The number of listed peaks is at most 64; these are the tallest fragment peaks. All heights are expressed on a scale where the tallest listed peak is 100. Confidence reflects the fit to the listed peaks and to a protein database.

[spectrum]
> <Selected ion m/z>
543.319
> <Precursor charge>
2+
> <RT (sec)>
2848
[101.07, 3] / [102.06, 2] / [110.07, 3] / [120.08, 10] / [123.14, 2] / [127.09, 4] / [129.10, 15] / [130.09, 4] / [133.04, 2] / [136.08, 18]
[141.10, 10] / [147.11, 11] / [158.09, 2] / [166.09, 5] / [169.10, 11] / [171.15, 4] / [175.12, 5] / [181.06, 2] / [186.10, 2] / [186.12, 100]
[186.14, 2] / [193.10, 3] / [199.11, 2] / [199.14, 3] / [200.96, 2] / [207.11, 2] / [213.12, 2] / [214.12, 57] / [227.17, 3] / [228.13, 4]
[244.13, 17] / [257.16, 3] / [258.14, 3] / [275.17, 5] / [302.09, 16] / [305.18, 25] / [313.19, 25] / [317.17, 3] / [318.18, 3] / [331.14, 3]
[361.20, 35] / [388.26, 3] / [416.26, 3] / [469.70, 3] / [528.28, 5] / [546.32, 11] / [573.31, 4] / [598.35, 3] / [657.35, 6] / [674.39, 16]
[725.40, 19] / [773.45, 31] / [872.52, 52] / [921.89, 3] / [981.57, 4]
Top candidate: NVVVQSALQK (firm, 99%)
Mods: none
Calculated monoisotopic mass: 1084.6241 Da
Backbone bonds with an ion: 7 of 9
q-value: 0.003
Cleavage: one end was not made by the enzyme
Fragment matches:
101.07  imm Q
129.10  y1-H2O
130.09  y1-NH3
147.11  y1
171.15  int VV-CO
186.12  a2
199.14  int VV
214.12  b2
228.13  int VQ
257.16  y2-H2O
258.14  y2-NH3
275.17  y2
313.19  b3
388.26  y3
546.32  y5
657.35  y6-NH3
674.39  y6
773.45  y7
872.52  y8

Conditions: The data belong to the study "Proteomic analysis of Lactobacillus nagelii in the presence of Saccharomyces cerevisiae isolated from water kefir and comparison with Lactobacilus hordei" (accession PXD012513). Experimental condition: organism: Liquorilactobacillus hordei; strain: TMW 1.1822; material: whole culture cells; treatment: none (single culture); time: 10 hour; medium: water kefir medium. Proteolytic enzyme: trypsin. The measurements used Q Exactive HF as the mass spectrometer and HCD for fragmentation.